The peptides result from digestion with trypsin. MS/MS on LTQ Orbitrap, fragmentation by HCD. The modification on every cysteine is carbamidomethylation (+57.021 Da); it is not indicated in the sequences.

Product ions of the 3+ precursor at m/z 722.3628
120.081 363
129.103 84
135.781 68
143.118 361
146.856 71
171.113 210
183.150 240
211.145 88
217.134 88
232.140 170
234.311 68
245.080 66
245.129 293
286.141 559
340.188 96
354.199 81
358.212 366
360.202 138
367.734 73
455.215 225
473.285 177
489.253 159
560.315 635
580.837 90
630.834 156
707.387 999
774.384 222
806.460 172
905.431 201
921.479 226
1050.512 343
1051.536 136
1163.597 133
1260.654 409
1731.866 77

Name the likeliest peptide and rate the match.
AVDMPFLMPIEDVFSIQGR
Probability correct: 99%
Lower-ranked matches: nothing close

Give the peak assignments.
imm(F) at 120.081 | a2 at 143.118 | b2 at 171.113 | int. PI-CO at 183.150 | int. PI at 211.145 | int. PF-CO at 217.134 | y2 at 232.140 | int. PF at 245.129 | b3 at 286.141 | int. PIE at 340.188 | y6 2+ at 354.199 | int. PFL at 358.212 | y3 at 360.202 | int. PIED at 455.215 | y4 at 473.285 | int. MPFL at 489.253 | y5 at 560.315 | y11 2+ at 630.834 | y6 at 707.387 | b7 at 774.384 | y7 at 806.460 | b8 at 905.431 | y8 at 921.479 | y9 at 1050.512 | y10 at 1163.597 | y11 at 1260.654 | y15-NH3 at 1731.866

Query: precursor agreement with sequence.
Against the calculated m/z of 722.3638, the error is -1.4 ppm.

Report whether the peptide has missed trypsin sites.
None were missed.